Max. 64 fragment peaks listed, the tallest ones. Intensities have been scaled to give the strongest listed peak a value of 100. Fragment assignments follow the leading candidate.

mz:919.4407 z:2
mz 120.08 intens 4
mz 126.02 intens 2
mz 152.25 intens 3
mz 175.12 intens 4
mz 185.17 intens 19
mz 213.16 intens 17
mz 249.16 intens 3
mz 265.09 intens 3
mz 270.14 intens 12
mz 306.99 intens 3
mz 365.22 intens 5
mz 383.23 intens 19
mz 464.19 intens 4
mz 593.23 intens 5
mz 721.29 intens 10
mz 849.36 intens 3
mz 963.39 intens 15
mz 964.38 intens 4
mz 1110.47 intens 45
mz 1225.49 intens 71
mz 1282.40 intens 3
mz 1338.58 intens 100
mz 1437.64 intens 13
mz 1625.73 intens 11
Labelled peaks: 120.08 = immonium F, 175.12 = y(1), 185.17 = a(2), 213.16 = b(2), 383.23 = b(4)-18, 464.19 = y(3), 593.23 = y(4), 721.29 = y(5), 849.36 = y(6), 963.39 = y(7), 1110.47 = y(8), 1225.49 = y(9), 1338.58 = y(10), 1437.64 = y(11), 1625.73 = y(13)
Candidate: VLSTVLDFNQQEC(cam)ER (99%)
Modifications: carbamidomethylation on C13; Formula: C77H124N22O28S; Theoretical neutral mass: 1836.8676 Da; Error: -0.4 ppm; Cleavages seen: 11 of 14; Source protein: Thyroid receptor-interacting protein 11-like isoform X1 (LOC113505488, A0A7E5WV30); Measured neutral mass: 1836.867 Da; Residues whose order the peaks leave open: V1-L2, S3-T4, C13-E14

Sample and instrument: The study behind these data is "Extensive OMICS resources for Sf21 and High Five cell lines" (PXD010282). Organisms in this study: Spodoptera frugiperda and Trichoplusia ni. Experimental condition: strain: High Five; material: cells; extract: tryptic peptides, high pH reversed-phase prefractionated; method: MaxQuant Andromeda peak list, HCD FTMS. Digestion was done with trypsin. Fragments with a clear isotope pattern were recalculated as singly charged ions.